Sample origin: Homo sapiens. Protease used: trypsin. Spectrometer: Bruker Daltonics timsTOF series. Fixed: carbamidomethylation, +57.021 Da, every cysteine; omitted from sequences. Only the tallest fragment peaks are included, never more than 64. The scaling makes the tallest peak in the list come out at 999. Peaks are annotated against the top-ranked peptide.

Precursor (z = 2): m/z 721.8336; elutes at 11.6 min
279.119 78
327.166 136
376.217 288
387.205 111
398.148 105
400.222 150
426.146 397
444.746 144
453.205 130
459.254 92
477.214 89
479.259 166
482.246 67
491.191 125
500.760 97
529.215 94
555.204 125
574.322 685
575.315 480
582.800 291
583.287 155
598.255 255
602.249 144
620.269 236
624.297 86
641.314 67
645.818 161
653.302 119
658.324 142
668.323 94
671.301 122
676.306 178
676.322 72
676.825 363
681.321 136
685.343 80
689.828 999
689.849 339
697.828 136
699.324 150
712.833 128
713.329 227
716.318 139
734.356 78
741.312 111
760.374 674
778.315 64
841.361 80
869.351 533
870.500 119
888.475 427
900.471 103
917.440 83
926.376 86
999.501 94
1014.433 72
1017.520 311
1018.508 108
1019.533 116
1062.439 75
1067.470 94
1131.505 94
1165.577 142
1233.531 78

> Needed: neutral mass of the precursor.
The m/z less the proton mass (1.00728), all multiplied by 2, is 1441.653 Da.

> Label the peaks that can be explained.
  327.166 internal PTQ
  376.217 y3
  426.146 b3
  444.746 y8(2+)
  459.254 y4-18
  500.760 y9-17(2+)
  555.204 b4
  574.322 y5
  582.800 y10(2+)
  598.255 b10(2+)
  685.343 y6-18
  712.833 parent-18(2+)
  713.329 parent-17(2+)
  760.374 y7
  841.361 a7
  869.351 b7
  888.475 y8
  999.501 y9-18
  1017.520 y9
  1067.470 b9
  1131.505 b10-64

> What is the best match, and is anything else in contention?
M[+15.9949]MFEKGEPTQTK
Posterior probability: 0.85
Alternative assignments: MM[+15.9949]FEKGEPTQTK [0.15]
These differ only in where the modification sits.

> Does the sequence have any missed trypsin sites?
missed=1; after K5.

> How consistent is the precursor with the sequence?
Theory gives m/z 721.8363; the error is then -3.8 ppm.

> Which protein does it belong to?
LIM domain and actin-binding protein 1 (LIMA1, Q9UHB6), residues 199 to 210.

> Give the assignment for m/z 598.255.
m/z 598.255 = b10(2+); the first 10 residues (MMFEKGEPTQ), charge 2+.